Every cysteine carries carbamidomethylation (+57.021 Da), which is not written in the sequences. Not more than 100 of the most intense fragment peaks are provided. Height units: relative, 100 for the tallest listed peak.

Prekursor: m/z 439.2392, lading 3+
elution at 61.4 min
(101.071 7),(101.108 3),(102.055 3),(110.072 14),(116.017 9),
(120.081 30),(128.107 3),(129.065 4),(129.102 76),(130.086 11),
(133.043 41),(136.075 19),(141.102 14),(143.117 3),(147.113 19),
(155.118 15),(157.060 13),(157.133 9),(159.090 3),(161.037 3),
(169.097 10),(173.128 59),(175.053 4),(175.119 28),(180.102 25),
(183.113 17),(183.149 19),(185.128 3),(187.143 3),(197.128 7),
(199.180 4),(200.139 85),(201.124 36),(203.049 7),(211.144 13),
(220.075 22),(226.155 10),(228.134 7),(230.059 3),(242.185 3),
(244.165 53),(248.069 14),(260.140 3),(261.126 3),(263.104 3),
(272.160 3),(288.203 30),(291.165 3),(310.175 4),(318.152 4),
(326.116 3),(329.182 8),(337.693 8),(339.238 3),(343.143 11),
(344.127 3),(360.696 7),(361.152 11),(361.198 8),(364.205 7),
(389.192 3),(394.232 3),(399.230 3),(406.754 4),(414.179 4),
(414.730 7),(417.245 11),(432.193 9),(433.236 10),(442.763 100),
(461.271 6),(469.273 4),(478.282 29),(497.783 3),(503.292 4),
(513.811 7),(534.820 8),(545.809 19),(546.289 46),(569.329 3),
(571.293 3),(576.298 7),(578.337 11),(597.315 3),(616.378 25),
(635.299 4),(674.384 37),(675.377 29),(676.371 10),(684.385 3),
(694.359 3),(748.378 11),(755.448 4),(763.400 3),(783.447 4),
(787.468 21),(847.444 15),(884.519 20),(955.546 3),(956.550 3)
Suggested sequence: CSLAPLKEELR
Chance of being right: 99%
Elemental formula: C56H98N16O18S
Calculated monoisotopic mass: 1314.6966 Da
Precursor error: -0.6 ppm
Explained intensity: 38%
Cleavages seen: 10 of 10
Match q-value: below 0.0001
From protein: RNA N(6)-adenosine-methyltransferase METTL16 (Mettl16, Q9CQG2)
Position in protein: 253-263
Organism: Mus musculus
Precursor neutral mass: 1314.696 Da
Residues whose order the peaks leave open: none
Peak annotations: 101.108 Imm-K, 102.055 Imm-E, 133.043 a1, 175.119 y1, 220.075 a2, 230.059 b2-H2O, 248.069 b2, 272.160 internal SLA, 288.203 y2, 329.182 y5-NH3(2+), 337.693 y5(2+), 339.238 internal PLK, 343.143 b3-H2O, 361.152 b3, 394.232 y6(2+), 399.230 y3-H2O, 414.179 b4-H2O, 417.245 y3, 432.193 b4, 433.236 parent-H2O(3+), 442.763 y7(2+), 469.273 y8-H2O(2+), 478.282 y8(2+), 534.820 y9(2+), 546.289 y4, 569.329 y10-H2O(2+), 571.293 b10(2+), 578.337 y10(2+), 674.384 y5, 787.468 y6, 884.519 y7, 955.546 y8

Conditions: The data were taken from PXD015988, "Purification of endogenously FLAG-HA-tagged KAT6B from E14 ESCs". Source species: Mus musculus. Conditions of this sample: strain: E14 embryonic stem cells; material: nuclear extract; genotype: endogenous N-terminal FLAG-HA-tagged Kat6b; treatment: FLAG affinity purification, bait KAT6B; extract: anti-FLAG pull-down eluate, in-gel trypsin digest. Cleavage enzyme: trypsin. Instrument: Orbitrap Fusion Lumos, HCD.